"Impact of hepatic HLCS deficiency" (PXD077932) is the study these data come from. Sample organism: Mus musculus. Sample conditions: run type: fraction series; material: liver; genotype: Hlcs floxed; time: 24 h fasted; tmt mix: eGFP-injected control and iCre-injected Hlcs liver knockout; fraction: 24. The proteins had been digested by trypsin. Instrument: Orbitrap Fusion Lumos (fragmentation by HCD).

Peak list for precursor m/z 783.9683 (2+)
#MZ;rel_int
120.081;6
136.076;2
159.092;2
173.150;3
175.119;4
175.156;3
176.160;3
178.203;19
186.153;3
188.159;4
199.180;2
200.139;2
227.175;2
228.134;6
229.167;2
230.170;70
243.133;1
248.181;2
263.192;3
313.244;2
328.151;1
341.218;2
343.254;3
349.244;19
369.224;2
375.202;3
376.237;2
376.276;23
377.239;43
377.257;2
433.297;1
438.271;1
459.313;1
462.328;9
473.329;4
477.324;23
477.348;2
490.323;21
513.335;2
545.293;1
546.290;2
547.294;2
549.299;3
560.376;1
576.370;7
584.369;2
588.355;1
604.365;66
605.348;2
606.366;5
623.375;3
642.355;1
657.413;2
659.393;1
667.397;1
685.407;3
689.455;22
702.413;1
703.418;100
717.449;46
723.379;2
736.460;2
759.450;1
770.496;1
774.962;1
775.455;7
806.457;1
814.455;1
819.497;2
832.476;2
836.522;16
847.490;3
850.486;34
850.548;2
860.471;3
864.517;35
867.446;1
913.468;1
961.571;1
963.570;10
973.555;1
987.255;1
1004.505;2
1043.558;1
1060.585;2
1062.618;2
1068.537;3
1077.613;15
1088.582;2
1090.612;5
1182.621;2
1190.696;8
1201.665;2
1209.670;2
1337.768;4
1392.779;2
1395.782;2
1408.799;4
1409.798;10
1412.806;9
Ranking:
#1 (tmt)-FINLFPETK(tmt) - 99%
Formula: C70[13C]8H121N13[15N]2O18
Precursor mass error: -0.2 ppm
Matched intensity: 79%
Source protein: AP-2 complex subunit alpha-1 (Ap2a1, P17426)
Taxon: Mus musculus
Residues whose order the peaks leave open: none
Peak assignments: 376.276 -> y(1)+; 477.324 -> y(2)+; 606.366 -> y(3)+; 703.418 -> y(4)+; 850.486 -> y(5)+; 963.570 -> y(6)+; 1077.613 -> y(7)+; 1190.696 -> y(8)+; 377.239 -> b(1)+; 490.323 -> b(2)+; 604.365 -> b(3)+; 717.449 -> b(4)+; 864.517 -> b(5)+; 961.571 -> b(6)+; 1090.612 -> b(7)+; 459.313 -> y(2)-H2O+; 588.355 -> y(3)-H2O+; 685.407 -> y(4)-H2O+; 832.476 -> y(5)-H2O+; 1060.585 -> y(7)-NH3+; 847.490 -> b(5)-NH3+; 349.244 -> a(1)+; 462.328 -> a(2)+; 576.370 -> a(3)+; 689.455 -> a(4)+; 836.522 -> a(5)+; 1062.618 -> a(7)+; 774.962 -> precursor-H2O++; 775.455 -> precursor-NH3++; 200.139 -> int IN-CO; 228.134 -> int IN; 328.151 -> int PET; 341.218 -> int INL; 375.202 -> int NLF; 120.081 -> imm F; 230.170 -> cleaved tag